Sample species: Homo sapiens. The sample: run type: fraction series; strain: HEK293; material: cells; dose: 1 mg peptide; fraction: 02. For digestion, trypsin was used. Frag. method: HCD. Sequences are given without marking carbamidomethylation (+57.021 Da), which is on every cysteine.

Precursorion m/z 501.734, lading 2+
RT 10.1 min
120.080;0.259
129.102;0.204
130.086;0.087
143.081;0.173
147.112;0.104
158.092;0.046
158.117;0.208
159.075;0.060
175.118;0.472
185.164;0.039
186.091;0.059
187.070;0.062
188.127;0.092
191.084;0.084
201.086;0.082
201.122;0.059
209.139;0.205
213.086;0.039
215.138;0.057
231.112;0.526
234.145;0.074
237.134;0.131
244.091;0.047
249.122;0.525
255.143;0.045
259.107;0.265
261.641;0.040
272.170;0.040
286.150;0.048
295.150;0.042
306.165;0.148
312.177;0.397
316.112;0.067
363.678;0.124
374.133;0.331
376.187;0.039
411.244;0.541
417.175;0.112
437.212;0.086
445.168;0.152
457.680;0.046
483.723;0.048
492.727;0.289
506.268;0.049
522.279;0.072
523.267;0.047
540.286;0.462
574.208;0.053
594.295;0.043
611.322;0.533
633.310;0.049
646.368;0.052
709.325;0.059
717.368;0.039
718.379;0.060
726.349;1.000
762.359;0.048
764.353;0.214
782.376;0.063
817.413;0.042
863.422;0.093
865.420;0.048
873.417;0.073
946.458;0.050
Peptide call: EFN(deam)AEVHR, firm
Monoisotopic mass: 1001.4567 Da | Bonds covered: 7 of 7 | Protein's organism: Homo sapiens | Measured neutral mass: 1001.453 Da
What each peak is:
120.08 immonium F
158.09 y1-NH3
159.08 int. N(deam)A-CO
175.12 y1
187.07 int. N(deam)A
201.09 int. AE
209.14 int. VH-CO
237.13 int. VH
249.12 a2
259.11 b2-H2O
261.64 y4-H2O++
295.15 y2-NH3
306.17 y5++
312.18 y2
316.11 int. N(deam)AE
363.68 y6++
374.13 b3-H2O
411.24 y3
437.21 y7++
445.17 b4-H2O
492.73 parent-H2O++
522.28 y4-H2O
540.29 y4
574.21 b5-H2O
594.30 y5-NH3
611.32 y5
709.33 y6-NH3
726.35 y6
873.42 y7